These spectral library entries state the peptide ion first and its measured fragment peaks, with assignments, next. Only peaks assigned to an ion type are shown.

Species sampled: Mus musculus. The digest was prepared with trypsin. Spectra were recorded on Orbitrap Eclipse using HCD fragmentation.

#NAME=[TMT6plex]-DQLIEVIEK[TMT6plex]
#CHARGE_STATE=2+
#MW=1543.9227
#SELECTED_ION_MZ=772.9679
# mass/charge,Height,Ion
230.1701,100,intact tag
345.1972,36,b1
376.2759,42,y1
445.2609,17,a2
473.2558,45,b2
505.3185,26,y2
558.3452,21,a3
586.3400,38,b3
618.4027,19,y3
671.4281,5,a4
699.4245,26,b4
717.4708,12,y4
828.4661,48,b5
846.5133,17,y5
927.5347,23,b6
959.5974,10,y6
1040.6189,9,b7
1169.6605,6,b8
ID confidence: 0.99